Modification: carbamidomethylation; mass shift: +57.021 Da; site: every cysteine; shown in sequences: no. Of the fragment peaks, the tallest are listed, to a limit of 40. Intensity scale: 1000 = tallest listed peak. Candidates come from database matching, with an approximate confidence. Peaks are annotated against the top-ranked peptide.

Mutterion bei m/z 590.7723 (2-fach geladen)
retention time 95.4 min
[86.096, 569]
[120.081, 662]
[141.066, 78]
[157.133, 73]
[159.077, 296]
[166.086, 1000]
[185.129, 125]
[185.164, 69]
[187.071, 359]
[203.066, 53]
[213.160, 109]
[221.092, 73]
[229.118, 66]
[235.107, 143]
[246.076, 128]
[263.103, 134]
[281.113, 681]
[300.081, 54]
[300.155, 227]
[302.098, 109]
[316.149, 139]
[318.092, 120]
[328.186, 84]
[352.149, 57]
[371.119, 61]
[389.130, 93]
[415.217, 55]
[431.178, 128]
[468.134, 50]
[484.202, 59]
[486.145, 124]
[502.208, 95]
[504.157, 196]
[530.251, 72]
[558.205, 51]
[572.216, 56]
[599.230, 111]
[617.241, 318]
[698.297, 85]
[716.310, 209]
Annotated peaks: 166.086: y1, 281.113: y2, 352.149: y3, 187.071: b2, 302.098: b3, 389.130: b4, 504.157: b5, 617.241: b6, 716.310: b7, 263.103: y2-H2O, 371.119: b4-H2O, 486.145: b5-H2O, 599.230: b6-H2O, 698.297: b7-H2O, 159.077: a2, 157.133: internal LA-CO, 185.129: internal LA, 185.164: internal LV-CO, 203.066: internal DS, 213.160: internal LV, 229.118: internal DL, 300.081: internal DSD-H2O, 300.155: internal LAD, 316.149: internal SDL, 318.092: internal DSD, 328.186: internal DLV, 415.217: internal SDLV, 431.178: internal DSDL, 86.096: immonium L/I, 120.081: immonium F
Peptide call: DADSDLVLADF (99%)
PTMs: none | Calculated mass: 1179.5295 Da | Precursor mass error: +0.4 ppm | Share of listed intensity explained: 89% | Bonds covered: 9 of 10 | Protein's organism: Sordaria macrospora | Cleavage: one end was not made by the enzyme

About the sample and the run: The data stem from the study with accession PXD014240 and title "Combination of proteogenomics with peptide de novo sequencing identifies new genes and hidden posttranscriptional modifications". The sample was obtained from Sordaria macrospora. The peptides result from digestion with trypsin.